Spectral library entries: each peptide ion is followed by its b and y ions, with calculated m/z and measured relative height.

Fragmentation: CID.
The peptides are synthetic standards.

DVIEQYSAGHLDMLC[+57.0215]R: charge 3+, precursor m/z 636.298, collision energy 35
846.895  100.0 <y14^2+>, 835.383  1.0 <b7>, 790.353  59.0 <y13^2+>, 748.351  2.0 <b6>,
725.832  21.0 <y12^2+>, 694.301  1.0 <y5>, 664.810  1.0 <b12^2+>, 661.803  16.0 <y11^2+>,
585.288  2.0 <b5>, 580.271  10.0 <y10^2+>, 579.274  2.0 <y4>, 550.754  2.0 <b10^2+>,
536.755  6.0 <y9^2+>, 501.236  3.0 <y8^2+>, 472.726  2.0 <y7^2+>, 457.229  3.0 <b4>,
328.187  4.0 <b3>, 215.103  5.0 <b2>

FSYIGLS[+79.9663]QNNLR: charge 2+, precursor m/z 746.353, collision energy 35
1317.588  4.0 <b11>, 1257.599  1.0 <y10>, 1204.503  3.0 <b10>, 1094.535  19.0 <y9>,
1090.460  2.0 <b9>, 981.451  100.0 <y8>, 924.430  9.0 <y7>, 811.346  52.0 <y6>,
681.361  16.0 <b6>, 672.819  5.0 <y11^2+>, 644.347  15.0 <y5>, 629.303  41.0 <y10^2+>,
568.277  9.0 <b5>, 547.771  19.0 <y9^2+>, 516.289  25.0 <y4>, 511.255  26.0 <b4>,
402.246  6.0 <y3>, 398.171  23.0 <b3>, 288.203  7.0 <y2>

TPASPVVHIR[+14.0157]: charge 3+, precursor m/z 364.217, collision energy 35
734.467  4.8 <y6>, 652.366  4.8 <b7>, 553.298  9.5 <b6>, 538.346  14.3 <y4>,
495.298  50.0 <y9^2+>, 454.230  2.4 <b5>, 451.758  4.8 <b9^2+>, 446.772  100.0 <y8^2+>,
439.278  23.8 <y3>, 411.253  40.5 <y7^2+>, 395.216  4.8 <b8^2+>, 367.737  31.0 <y6^2+>,
302.219  9.5 <y2>, 270.145  11.9 <b3>, 220.142  11.9 <y3^2+>, 199.108  16.7 <b2>,
189.135  2.4 <y1>